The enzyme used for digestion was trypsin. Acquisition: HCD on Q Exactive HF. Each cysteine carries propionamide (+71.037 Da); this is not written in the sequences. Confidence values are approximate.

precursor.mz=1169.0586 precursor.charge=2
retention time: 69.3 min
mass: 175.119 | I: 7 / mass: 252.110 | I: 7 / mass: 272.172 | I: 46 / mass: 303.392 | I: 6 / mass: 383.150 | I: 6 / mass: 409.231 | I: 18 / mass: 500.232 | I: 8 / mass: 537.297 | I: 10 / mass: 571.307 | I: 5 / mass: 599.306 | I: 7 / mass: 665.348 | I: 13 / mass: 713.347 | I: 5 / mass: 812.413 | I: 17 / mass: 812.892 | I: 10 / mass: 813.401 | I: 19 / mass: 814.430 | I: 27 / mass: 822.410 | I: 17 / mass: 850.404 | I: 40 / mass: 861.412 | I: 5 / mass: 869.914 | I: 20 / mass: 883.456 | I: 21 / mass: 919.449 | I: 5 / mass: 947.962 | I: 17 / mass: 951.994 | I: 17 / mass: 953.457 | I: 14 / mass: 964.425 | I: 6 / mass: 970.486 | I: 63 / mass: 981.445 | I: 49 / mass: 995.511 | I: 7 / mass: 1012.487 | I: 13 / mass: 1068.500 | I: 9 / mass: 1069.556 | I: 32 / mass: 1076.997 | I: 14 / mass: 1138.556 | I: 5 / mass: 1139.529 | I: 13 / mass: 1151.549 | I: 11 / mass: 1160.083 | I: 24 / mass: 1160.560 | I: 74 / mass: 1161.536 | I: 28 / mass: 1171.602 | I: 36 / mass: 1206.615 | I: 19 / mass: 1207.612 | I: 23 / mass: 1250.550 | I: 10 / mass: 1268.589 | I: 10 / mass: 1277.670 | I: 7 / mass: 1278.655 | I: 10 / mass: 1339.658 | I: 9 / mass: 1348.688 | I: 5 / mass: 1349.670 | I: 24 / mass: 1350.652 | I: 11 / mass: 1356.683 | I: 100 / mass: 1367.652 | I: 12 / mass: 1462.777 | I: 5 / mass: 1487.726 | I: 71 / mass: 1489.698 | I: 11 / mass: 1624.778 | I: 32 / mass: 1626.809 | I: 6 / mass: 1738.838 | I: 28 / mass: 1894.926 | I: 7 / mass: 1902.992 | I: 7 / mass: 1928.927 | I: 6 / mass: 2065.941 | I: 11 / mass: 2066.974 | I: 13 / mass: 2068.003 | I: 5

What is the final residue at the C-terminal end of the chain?
R (arginine).

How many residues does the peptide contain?
It contains 20 residues.

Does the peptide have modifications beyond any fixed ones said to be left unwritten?
No, none to report.

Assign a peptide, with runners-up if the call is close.
AIEEGVNHMWTVSAFQQHPR
Match confidence: 0.99

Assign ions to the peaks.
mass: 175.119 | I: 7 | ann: y1 / mass: 252.110 | I: 7 | ann: NH internal / mass: 272.172 | I: 46 | ann: y2 / mass: 303.392 | I: 6 | ann: unknown / mass: 383.150 | I: 6 | ann: NHM internal / mass: 409.231 | I: 18 | ann: y3 / mass: 500.232 | I: 8 | ann: b5 / mass: 537.297 | I: 10 | ann: y4 / mass: 571.307 | I: 5 | ann: a6 / mass: 599.306 | I: 7 | ann: b6 / mass: 665.348 | I: 13 | ann: y5 / mass: 713.347 | I: 5 | ann: b7 / mass: 812.413 | I: 17 | ann: y6 / mass: 812.892 | I: 10 | ann: y13^2 / mass: 813.401 | I: 19 | ann: unknown / mass: 814.430 | I: 27 | ann: unknown / mass: 822.410 | I: 17 | ann: a8 / mass: 850.404 | I: 40 | ann: b8 / mass: 861.412 | I: 5 | ann: y14-NH3^2 / mass: 869.914 | I: 20 | ann: y14^2 / mass: 883.456 | I: 21 | ann: y7 / mass: 919.449 | I: 5 | ann: y15^2 / mass: 947.962 | I: 17 | ann: y16^2 / mass: 951.994 | I: 17 | ann: unknown / mass: 953.457 | I: 14 | ann: y8-NH3 / mass: 964.425 | I: 6 | ann: b9-NH3 / mass: 970.486 | I: 63 | ann: y8 / mass: 981.445 | I: 49 | ann: b9 / mass: 995.511 | I: 7 | ann: unknown / mass: 1012.487 | I: 13 | ann: y17^2 / mass: 1068.500 | I: 9 | ann: y18-NH3^2 / mass: 1069.556 | I: 32 | ann: y9 / mass: 1076.997 | I: 14 | ann: y18^2 / mass: 1138.556 | I: 5 | ann: unknown / mass: 1139.529 | I: 13 | ann: unknown / mass: 1151.549 | I: 11 | ann: unknown / mass: 1160.083 | I: 24 | ann: unknown / mass: 1160.560 | I: 74 | ann: prec-NH3^2 / mass: 1161.536 | I: 28 | ann: unknown / mass: 1171.602 | I: 36 | ann: unknown / mass: 1206.615 | I: 19 | ann: unknown / mass: 1207.612 | I: 23 | ann: unknown / mass: 1250.550 | I: 10 | ann: b11-H2O / mass: 1268.589 | I: 10 | ann: b11 / mass: 1277.670 | I: 7 | ann: unknown / mass: 1278.655 | I: 10 | ann: unknown / mass: 1339.658 | I: 9 | ann: y11-NH3 / mass: 1348.688 | I: 5 | ann: unknown / mass: 1349.670 | I: 24 | ann: unknown / mass: 1350.652 | I: 11 | ann: unknown / mass: 1356.683 | I: 100 | ann: y11 / mass: 1367.652 | I: 12 | ann: b12 / mass: 1462.777 | I: 5 | ann: unknown / mass: 1487.726 | I: 71 | ann: y12 / mass: 1489.698 | I: 11 | ann: unknown / mass: 1624.778 | I: 32 | ann: y13 / mass: 1626.809 | I: 6 | ann: unknown / mass: 1738.838 | I: 28 | ann: y14 / mass: 1894.926 | I: 7 | ann: y16 / mass: 1902.992 | I: 7 | ann: unknown / mass: 1928.927 | I: 6 | ann: b17 / mass: 2065.941 | I: 11 | ann: b18 / mass: 2066.974 | I: 13 | ann: unknown / mass: 2068.003 | I: 5 | ann: unknown

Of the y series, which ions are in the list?
y1, y2, y3, y4, y5, y6, y7, y8, y9, y11, y12, y13, y14, y15, y16, y17 and y18.

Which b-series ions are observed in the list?
b5, b6, b7, b8, b9, b11, b12, b17 and b18.

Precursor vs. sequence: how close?
We calculate m/z 1169.0633, so the error is -4.0 ppm.